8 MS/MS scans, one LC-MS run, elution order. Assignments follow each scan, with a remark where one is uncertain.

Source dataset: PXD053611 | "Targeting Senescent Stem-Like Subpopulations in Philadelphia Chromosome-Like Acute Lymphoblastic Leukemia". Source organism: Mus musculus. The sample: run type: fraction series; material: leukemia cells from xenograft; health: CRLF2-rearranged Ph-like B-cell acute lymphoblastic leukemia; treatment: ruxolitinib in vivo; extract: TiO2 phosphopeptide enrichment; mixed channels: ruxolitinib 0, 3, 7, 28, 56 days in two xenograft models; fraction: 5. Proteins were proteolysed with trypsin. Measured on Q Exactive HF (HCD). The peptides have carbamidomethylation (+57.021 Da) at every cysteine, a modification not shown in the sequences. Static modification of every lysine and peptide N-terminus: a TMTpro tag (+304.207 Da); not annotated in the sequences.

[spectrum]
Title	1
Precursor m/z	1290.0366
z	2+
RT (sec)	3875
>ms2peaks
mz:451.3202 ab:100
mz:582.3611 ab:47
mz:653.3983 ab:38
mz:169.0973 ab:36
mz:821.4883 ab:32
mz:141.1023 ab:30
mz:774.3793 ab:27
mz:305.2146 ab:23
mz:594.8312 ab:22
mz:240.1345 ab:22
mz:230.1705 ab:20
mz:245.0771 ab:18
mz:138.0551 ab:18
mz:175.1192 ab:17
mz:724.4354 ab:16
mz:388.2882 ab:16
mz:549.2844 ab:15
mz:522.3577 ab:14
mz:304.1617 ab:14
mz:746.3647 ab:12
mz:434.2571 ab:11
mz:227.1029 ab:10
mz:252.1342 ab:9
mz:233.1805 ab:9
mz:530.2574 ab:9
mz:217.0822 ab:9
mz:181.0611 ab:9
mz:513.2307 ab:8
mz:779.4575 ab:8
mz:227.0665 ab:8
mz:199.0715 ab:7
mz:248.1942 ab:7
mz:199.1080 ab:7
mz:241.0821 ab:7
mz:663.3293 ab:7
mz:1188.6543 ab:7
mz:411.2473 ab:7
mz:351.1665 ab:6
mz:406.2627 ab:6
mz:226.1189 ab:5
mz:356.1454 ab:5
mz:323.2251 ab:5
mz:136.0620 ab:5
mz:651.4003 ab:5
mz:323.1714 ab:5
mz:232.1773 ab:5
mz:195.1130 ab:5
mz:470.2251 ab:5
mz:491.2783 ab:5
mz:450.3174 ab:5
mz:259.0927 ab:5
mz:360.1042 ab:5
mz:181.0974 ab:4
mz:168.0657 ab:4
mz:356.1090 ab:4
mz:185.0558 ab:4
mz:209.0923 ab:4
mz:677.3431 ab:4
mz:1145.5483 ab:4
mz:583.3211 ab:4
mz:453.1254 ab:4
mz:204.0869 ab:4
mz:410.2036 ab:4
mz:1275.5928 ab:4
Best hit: EDNS[Phospho]SEEEEEIEPFPEER via the M+1 peak
Certainty: tentative
Runners-up: EDNSS[Phospho]EEEEEIEPFPEER via the M+1 peak - doubtful
Source protein: AT-rich interactive domain-containing protein 4B (Arid4b, A2CG63)
Location: 292-309
Labelled peaks, taking the likeliest candidate: [(175.1192, "y1"), (304.1617, "y2"), (305.2146, "cleaved tag"), (406.2627, "a1"), (434.2571, "b1"), (513.2307, "y4-17"), (530.2574, "y4"), (549.2844, "b2"), (663.3293, "b3"), (774.3793, "y6"), (1145.5483, "y9")]

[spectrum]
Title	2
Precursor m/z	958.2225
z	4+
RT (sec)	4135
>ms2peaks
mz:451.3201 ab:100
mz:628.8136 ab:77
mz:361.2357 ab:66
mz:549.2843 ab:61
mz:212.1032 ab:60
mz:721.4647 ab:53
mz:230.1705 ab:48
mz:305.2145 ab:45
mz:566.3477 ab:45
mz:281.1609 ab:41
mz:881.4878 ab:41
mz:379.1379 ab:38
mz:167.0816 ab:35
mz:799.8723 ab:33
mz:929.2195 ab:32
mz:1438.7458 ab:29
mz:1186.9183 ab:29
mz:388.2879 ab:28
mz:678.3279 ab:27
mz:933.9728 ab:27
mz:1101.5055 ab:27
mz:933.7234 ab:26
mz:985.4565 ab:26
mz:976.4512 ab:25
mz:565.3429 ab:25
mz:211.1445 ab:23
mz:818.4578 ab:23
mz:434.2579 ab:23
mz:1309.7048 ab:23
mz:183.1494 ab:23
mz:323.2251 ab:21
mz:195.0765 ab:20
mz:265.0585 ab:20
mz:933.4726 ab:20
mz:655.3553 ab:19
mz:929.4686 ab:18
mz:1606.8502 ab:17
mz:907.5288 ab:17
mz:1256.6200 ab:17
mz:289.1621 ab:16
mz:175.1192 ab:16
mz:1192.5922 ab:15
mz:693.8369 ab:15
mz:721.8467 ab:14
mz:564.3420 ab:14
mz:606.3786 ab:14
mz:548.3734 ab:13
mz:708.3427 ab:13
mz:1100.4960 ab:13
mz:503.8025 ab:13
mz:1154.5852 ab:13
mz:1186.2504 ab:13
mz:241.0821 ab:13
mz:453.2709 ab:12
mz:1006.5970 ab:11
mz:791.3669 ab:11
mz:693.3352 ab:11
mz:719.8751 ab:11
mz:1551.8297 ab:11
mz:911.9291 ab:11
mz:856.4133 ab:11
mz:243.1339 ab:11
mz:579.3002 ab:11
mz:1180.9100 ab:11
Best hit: EDEIRGHDEGSS[Phospho]LEEPLIESSEVADNRK via the M+1 peak
Certainty: leaning
Runners-up: EDEIRGHDEGS[Phospho]SLEEPLIESSEVADNRK via the M+1 peak - doubtful
Source protein: Zinc finger protein Helios (Ikzf2, P81183)
Location: 68-95
Labelled peaks, taking the likeliest candidate: [(183.1494, "internal PL-28"), (211.1445, "internal PL"), (243.1339, "internal EI"), (305.2145, "cleaved tag"), (361.2357, "y3^2"), (434.2579, "b1"), (451.3201, "y1"), (453.2709, "internal EPLI"), (503.8025, "y6^2"), (549.2843, "b2"), (628.8136, "b8^2"), (655.3553, "y9^2"), (678.3279, "b3"), (693.3352, "b9^2"), (693.8369, "b9^2 M+1"), (719.8751, "y10^2"), (721.4647, "y3"), (721.8467, "b10^2"), (799.8723, "b12-98^2"), (856.4133, "b13-98^2"), (881.4878, "y13^2"), (907.5288, "y5"), (933.4726, "precursor-98^4"), (933.7234, "precursor-98^4 M+1"), (933.9728, "precursor-98^4 M+2"), (985.4565, "b15-98^2"), (1006.5970, "y6"), (1256.6200, "b8"), (1309.7048, "y9"), (1438.7458, "y10"), (1551.8297, "y11")]

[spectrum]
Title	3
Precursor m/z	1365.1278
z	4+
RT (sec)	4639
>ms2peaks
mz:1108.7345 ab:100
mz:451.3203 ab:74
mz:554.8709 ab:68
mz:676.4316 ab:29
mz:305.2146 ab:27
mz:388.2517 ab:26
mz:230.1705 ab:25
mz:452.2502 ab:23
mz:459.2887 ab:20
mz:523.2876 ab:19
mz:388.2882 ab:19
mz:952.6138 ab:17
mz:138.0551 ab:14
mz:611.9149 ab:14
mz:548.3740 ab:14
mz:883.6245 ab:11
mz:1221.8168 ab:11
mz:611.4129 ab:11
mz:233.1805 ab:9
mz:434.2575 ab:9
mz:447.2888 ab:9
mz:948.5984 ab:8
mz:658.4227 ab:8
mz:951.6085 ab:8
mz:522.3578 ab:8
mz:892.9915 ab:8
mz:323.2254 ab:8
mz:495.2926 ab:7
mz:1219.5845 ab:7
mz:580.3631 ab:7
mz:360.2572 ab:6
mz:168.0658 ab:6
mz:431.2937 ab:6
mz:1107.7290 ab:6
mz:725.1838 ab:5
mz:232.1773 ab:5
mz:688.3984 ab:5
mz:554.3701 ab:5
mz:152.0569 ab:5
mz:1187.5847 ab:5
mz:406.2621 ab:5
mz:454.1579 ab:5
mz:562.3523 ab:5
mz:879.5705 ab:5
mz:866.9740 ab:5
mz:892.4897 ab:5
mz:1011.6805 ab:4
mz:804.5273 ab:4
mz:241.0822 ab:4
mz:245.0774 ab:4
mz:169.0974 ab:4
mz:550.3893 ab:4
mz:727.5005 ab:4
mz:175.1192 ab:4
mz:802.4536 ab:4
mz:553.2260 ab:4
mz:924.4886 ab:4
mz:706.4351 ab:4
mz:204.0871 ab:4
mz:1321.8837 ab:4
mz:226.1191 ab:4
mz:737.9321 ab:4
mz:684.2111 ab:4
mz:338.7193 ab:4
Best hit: M[Oxidation]APPPKEVEEDSEDEEMS[Phospho]EDEDDS[Phospho]SGEEEVVIPQKK via the M+2 peak
Certainty: doubtful
Runners-up: M[Oxidation]APPPKEVEEDSEDEEMS[Phospho]EDEDDSS[Phospho]GEEEVVIPQKK via the M+2 peak - doubtful; M[Oxidation]APPPKEVEEDSEDEEMSEDEDDS[Phospho]S[Phospho]GEEEVVIPQKK via the M+2 peak - doubtful; M[Oxidation]APPPKEVEEDS[Phospho]EDEEMS[Phospho]EDEDDSSGEEEVVIPQKK via the M+2 peak - doubtful
Labelled peaks, taking the likeliest candidate: [(169.0974, "internal AP"), (226.1191, "internal PQ"), (245.0774, "internal ED"), (305.2146, "cleaved tag"), (451.3203, "y1"), (452.2502, "b1"), (459.2887, "b2-64"), (495.2926, "a2"), (523.2876, "b2"), (554.8709, "y4^2"), (562.3523, "internal KE"), (611.4129, "y5^2"), (611.9149, "y5^2 M+1"), (658.4227, "internal PQK"), (688.3984, "b7^2"), (737.9321, "b8^2"), (802.4536, "b9^2"), (866.9740, "b10^2"), (883.6245, "y2"), (924.4886, "b11^2"), (1011.6805, "y3"), (1108.7345, "y4"), (1221.8168, "y5")]

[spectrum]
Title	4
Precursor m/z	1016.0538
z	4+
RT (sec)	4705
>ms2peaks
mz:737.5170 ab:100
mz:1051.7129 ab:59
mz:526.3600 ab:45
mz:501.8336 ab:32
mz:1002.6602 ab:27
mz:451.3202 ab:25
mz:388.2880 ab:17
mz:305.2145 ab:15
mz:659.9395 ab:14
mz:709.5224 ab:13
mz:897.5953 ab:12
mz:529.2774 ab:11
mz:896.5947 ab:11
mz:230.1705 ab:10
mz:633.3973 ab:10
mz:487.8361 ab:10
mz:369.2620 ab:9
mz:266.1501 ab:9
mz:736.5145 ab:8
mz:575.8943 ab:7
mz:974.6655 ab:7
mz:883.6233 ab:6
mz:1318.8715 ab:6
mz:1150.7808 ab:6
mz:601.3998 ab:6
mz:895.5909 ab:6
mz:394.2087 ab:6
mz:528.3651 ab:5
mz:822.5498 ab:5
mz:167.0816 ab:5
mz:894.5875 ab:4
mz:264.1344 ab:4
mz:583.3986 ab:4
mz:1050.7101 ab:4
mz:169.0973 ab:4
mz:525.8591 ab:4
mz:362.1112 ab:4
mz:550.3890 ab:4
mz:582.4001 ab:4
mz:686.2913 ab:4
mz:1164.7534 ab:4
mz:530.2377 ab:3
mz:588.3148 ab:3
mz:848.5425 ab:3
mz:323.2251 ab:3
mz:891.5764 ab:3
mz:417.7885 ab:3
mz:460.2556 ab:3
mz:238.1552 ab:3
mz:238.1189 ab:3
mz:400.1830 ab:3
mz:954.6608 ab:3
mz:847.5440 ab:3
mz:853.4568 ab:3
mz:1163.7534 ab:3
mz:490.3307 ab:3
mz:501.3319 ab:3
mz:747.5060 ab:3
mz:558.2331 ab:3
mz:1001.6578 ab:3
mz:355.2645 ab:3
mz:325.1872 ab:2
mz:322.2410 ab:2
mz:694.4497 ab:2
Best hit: KPPAPPS[Phospho]PVQSQSPSTNWS[Phospho]PAVPAKK via the M+1 peak
Certainty: leaning
Runners-up: KPPAPPS[Phospho]PVQSQS[Phospho]PSTNWSPAVPAKK via the M+1 peak - doubtful
Labelled peaks, taking the likeliest candidate: [(169.0973, "internal PA"), (266.1501, "internal PPA"), (305.2145, "cleaved tag"), (325.1872, "internal PVQ"), (362.1112, "internal PPS[Phospho]"), (369.2620, "b1^2"), (400.1830, "internal SQSP"), (417.7885, "b2^2"), (451.3202, "y1"), (460.2556, "internal PPAPP"), (501.8336, "b4^2"), (526.3600, "y4^2"), (558.2331, "internal PPS[Phospho]PV"), (575.8943, "y5^2"), (601.3998, "internal PAK"), (633.3973, "b7-98^2"), (659.9395, "y7^2"), (686.2913, "internal PPS[Phospho]PVQ"), (694.4497, "y8-98^2"), (709.5224, "a1"), (737.5170, "b1"), (883.6233, "y2"), (954.6608, "y3"), (974.6655, "a4"), (1002.6602, "b4"), (1051.7129, "y4"), (1150.7808, "y5"), (1318.8715, "y7")]

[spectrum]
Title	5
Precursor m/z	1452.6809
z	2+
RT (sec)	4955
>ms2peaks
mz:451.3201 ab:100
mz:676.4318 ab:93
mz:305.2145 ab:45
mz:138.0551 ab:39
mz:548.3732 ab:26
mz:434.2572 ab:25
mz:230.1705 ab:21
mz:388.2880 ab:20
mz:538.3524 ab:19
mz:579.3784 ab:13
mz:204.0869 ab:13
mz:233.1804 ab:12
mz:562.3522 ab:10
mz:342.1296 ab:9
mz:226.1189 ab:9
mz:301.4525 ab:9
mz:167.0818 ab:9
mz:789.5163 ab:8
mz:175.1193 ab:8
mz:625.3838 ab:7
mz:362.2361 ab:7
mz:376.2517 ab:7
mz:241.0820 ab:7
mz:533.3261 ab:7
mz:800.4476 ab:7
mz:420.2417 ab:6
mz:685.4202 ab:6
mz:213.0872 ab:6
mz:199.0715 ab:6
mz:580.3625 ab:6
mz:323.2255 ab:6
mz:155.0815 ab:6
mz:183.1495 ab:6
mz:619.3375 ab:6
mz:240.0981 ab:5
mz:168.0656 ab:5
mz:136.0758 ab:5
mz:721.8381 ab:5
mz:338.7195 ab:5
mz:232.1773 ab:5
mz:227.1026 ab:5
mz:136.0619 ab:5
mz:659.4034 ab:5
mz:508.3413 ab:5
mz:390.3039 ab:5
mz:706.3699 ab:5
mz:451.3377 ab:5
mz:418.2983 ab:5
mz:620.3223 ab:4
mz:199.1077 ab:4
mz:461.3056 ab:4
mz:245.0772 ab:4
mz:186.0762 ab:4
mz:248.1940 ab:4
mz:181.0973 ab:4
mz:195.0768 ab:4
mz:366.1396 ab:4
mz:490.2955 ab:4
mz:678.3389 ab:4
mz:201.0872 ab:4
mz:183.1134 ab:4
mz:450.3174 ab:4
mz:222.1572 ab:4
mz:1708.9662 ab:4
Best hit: GQESSSDQEQVDVES[Phospho]IDFSK via the M+2 peak
Certainty: tentative
Runners-up: GQESSS[Phospho]DQEQVDVESIDFSK via the M+2 peak - doubtful; GQESS[Phospho]SDQEQVDVESIDFSK via the M+2 peak - doubtful
Source protein: Chromosome alignment-maintaining phosphoprotein 1 (Champ1, Q8K327)
Location: 638-657
Labelled peaks, taking the likeliest candidate: [(305.2145, "cleaved tag"), (362.2361, "b1"), (451.3201, "y1"), (490.2955, "b2"), (538.3524, "y2"), (619.3375, "b3"), (685.4202, "y3"), (706.3699, "b4"), (800.4476, "y4")]

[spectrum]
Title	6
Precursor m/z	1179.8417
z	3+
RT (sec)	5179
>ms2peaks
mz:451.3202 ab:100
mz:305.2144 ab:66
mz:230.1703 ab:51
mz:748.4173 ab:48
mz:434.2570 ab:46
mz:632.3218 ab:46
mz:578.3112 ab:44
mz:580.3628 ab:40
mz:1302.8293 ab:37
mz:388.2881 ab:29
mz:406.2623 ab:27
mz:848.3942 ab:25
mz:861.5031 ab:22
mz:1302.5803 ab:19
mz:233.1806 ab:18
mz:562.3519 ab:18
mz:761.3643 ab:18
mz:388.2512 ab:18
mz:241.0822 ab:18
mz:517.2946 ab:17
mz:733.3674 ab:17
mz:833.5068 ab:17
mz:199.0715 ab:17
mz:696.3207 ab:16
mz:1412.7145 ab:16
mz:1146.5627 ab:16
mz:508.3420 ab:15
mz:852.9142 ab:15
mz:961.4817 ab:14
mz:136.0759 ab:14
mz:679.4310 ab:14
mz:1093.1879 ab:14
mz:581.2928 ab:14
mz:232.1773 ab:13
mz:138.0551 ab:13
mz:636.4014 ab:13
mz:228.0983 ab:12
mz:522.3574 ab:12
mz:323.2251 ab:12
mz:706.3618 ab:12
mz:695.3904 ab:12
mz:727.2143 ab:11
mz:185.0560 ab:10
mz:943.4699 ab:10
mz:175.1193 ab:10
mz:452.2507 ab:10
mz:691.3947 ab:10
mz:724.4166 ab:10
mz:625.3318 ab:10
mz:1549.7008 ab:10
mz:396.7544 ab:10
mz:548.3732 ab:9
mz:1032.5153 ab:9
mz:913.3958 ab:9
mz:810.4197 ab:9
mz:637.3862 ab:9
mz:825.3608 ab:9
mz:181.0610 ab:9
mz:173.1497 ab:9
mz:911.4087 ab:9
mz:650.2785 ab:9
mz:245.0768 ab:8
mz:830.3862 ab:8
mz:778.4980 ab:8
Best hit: EM[Oxidation]DES[Phospho]LANLSEDEYYS[Phospho]EEERNAK via the M+2 peak
Certainty: tentative
Runners-up: EM[Oxidation]DES[Phospho]LANLSEDEYY[Phospho]SEEERNAK via the M+2 peak - doubtful; EM[Oxidation]DES[Phospho]LANLS[Phospho]EDEYYSEEERNAK via the M+2 peak - doubtful; EM[Oxidation]DES[Phospho]LANLSEDEY[Phospho]YSEEERNAK via the M+2 peak - doubtful
Source protein: Lysine-specific histone demethylase 1A (Kdm1a, Q6ZQ88)
Location: 123-145
Labelled peaks, taking the likeliest candidate: [(136.0759, "imm Y"), (305.2144, "cleaved tag"), (396.7544, "y4^2"), (406.2623, "a1"), (434.2570, "b1"), (451.3202, "y1"), (517.2946, "b2-64"), (522.3574, "y2"), (581.2928, "b2"), (632.3218, "b3-64"), (636.4014, "y3"), (696.3207, "b3"), (706.3618, "y9-98^2"), (761.3643, "b4-64"), (825.3608, "b4")]

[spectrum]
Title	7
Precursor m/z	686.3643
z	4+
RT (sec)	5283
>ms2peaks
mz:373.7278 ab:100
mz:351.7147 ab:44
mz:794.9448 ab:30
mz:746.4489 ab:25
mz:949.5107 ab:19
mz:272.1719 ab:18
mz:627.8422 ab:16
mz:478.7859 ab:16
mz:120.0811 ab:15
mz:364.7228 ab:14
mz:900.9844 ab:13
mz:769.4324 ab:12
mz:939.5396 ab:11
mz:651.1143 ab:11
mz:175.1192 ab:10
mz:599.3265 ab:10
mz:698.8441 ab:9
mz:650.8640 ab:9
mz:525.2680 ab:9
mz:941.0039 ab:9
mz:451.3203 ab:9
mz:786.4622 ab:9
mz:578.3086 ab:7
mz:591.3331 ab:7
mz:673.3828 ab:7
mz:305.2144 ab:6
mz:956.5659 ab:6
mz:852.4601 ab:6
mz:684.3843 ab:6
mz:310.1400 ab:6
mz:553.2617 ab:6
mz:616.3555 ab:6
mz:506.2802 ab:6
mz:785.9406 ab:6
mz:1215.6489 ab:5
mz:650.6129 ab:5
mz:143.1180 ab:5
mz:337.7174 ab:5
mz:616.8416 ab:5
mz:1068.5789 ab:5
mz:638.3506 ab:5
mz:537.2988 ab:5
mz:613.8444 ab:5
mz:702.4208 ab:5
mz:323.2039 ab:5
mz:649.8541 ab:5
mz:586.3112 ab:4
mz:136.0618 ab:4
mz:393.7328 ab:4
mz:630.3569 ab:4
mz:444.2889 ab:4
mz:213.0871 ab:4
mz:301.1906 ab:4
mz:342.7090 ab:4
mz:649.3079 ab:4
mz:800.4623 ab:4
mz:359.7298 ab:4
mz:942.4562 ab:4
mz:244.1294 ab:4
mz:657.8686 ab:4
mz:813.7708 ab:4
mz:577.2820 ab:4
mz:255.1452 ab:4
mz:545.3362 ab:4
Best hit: RTTT[Phospho]PPDSGVLFEGLGISTRPR via the M+1 peak
Certainty: leaning
Runners-up: RTT[Phospho]TPPDSGVLFEGLGISTRPR via the M+1 peak - doubtful; RT[Phospho]TTPPDSGVLFEGLGISTRPR via the M+1 peak - doubtful
Source protein: E3 ubiquitin-protein ligase Topors (Topors, Q80Z37)
Location: 204-225
Labelled peaks, taking the likeliest candidate: [(120.0811, "imm F"), (175.1192, "y1"), (213.0871, "internal PD"), (244.1294, "internal SGV"), (255.1452, "y2-17"), (272.1719, "y2"), (305.2144, "cleaved tag"), (310.1400, "internal PPD"), (323.2039, "b3-18^2"), (373.7278, "b4-98^2"), (393.7328, "y7^2"), (478.7859, "y9^2"), (545.3362, "b2-17"), (553.2617, "internal PPDSGV"), (577.2820, "b7^2"), (599.3265, "y5-17"), (616.3555, "y5"), (616.8416, "y11^2"), (649.3079, "b9^2"), (649.8541, "b10-98^2"), (673.3828, "y12^2"), (698.8441, "b10^2"), (746.4489, "b4-98"), (769.4324, "y7-17"), (785.9406, "y15-18^2"), (786.4622, "y7"), (794.9448, "y15^2"), (852.4601, "y16^2"), (900.9844, "y17^2"), (939.5396, "y9-17"), (941.0039, "y18-17^2"), (949.5107, "y18^2"), (956.5659, "y9"), (1068.5789, "y10-17"), (1215.6489, "y11-17")]

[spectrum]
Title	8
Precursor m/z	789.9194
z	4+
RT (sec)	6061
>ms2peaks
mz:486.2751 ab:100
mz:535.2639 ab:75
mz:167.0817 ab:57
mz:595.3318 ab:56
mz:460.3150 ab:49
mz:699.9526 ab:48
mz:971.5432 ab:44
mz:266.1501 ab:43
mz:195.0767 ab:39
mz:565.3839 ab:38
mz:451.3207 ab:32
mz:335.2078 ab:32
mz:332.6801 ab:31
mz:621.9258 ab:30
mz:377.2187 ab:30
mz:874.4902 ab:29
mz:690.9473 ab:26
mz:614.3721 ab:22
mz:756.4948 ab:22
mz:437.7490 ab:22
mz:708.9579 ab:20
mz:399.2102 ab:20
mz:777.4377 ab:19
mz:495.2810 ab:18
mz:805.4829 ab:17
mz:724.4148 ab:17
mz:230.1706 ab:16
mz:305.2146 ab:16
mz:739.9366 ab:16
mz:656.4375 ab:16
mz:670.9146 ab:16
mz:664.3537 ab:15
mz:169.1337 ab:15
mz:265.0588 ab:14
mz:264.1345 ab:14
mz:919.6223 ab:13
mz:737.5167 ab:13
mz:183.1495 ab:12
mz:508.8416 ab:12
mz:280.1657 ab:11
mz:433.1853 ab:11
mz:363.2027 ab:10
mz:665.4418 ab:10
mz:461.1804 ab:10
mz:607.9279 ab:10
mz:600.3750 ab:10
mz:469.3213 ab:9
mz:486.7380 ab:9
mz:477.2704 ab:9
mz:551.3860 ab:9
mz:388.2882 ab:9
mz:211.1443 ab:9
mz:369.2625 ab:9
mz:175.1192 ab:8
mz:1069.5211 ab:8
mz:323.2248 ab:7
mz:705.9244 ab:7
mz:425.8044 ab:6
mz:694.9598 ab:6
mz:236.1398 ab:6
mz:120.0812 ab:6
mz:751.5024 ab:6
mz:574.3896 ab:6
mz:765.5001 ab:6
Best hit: KLS[Phospho]PLISSLPS[Phospho]PVPPLS[Phospho]PVHSR
Certainty: fairly confident
Intensity explained: 57%
Source protein: AF4/FMR2 family member 1 (Aff1, O88573)
Location: 181-202
Labelled peaks: [(175.1192, "y1"), (183.1495, "internal PL-28"), (211.1443, "internal PL"), (265.0588, "internal S[Phospho]P"), (305.2146, "cleaved tag"), (332.6801, "y6-98^2"), (369.2625, "b1^2"), (399.2102, "y3"), (425.8044, "b2^2"), (437.7490, "y8-98^2"), (460.3150, "b3-98^2"), (461.1804, "internal PS[Phospho]PV"), (486.2751, "y9-98^2"), (486.7380, "y8^2"), (508.8416, "b4-98^2"), (535.2639, "y9^2"), (565.3839, "b5-98^2"), (595.3318, "y5"), (614.3721, "b5^2"), (621.9258, "b6-98^2"), (664.3537, "y6-98"), (665.4418, "b7-98^2"), (670.9146, "b6^2"), (708.9579, "b8-98^2"), (737.5167, "b1"), (765.5001, "b9-98^2"), (777.4377, "y7-98"), (805.4829, "b9-18^2"), (874.4902, "y8-98"), (919.6223, "b3-98"), (971.5432, "y9-98"), (1069.5211, "y9")]